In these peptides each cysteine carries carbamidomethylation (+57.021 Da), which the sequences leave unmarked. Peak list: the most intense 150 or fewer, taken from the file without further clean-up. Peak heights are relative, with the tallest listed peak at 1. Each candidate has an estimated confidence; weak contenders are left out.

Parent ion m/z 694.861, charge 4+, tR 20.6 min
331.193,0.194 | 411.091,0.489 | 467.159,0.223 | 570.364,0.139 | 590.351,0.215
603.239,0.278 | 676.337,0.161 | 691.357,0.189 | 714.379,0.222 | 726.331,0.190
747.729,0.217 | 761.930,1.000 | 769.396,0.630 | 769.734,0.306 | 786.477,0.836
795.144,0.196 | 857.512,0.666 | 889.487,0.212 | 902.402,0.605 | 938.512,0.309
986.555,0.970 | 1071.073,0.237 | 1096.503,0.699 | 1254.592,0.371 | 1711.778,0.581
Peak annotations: 590.351: y5, 786.477: y7 +PV, 857.512: y8 +A, 986.555: y9 +E, 761.930: y15++, 889.487: y18++ +PAS, 902.402: b12, 1096.503: b14 +PP, 1254.592: b16 +AS
Peptide matches:
1) ASGGGGGGDSKAPPASPPTAAVEAPVSVEKK: 90%
PTMs: none
Calculated monoisotopic mass: 2775.4039 Da
Bonds covered: 8 of 30
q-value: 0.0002
Measured neutral mass: 2775.415 Da
Residues whose order the peaks leave open: A1-A12, A15-S16, P17-V22, P25-V26, S27-K31

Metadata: The sample was obtained from Arabidopsis thaliana. Sample conditions: material: rosette leaf, StrepTactin affinity eluate. The proteins underwent trypsin digestion. Analysis was carried out on Q Exactive.